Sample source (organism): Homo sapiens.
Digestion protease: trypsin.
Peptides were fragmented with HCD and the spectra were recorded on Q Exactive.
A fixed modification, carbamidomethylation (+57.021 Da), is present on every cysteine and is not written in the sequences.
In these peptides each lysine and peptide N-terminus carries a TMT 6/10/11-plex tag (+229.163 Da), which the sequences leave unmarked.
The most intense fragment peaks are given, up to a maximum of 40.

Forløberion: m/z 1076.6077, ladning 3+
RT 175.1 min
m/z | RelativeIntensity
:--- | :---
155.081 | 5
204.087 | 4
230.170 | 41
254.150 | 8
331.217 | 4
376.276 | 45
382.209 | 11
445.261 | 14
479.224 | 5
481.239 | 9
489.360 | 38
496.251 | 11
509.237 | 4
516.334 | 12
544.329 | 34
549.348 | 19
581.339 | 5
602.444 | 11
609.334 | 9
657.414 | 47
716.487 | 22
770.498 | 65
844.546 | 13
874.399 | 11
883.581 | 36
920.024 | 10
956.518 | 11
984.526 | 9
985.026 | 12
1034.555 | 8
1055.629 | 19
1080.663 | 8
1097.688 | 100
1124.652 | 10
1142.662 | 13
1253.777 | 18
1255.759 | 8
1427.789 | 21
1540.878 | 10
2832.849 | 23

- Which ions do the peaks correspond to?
  376.276 y1 | 489.360 y2 | 602.444 y3 | 716.487 y4 | 844.546 y5 | 1097.688 y8 | 549.348 y8 2+ | 1253.777 y10 | 331.217 b1 | 445.261 b2 | 544.329 b3 | 657.414 b4 | 770.498 b5 | 883.581 b6 | 1055.629 b8 | 1142.662 b9 | 1427.789 b12 | 1540.878 b13 | 1080.663 y8-NH3 | 1124.652 b9-H2O | 516.334 a3 | 155.081 int PG | 254.150 int GVP | 382.209 int PGVQ | 496.251 int PGVQN | 609.334 int PGVQNI | 230.170 tag ion

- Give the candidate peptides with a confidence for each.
  TNVILLGDSIGDLTM[+15.9949]ADGVPGVQNILK (confidence 0.99)

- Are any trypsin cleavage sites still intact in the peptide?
  Missed cleavages: none.

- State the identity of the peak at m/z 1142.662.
  The annotation at m/z 1142.662 is b9, which stands for the first 9 residues (TNVILLGDS), charge 1+.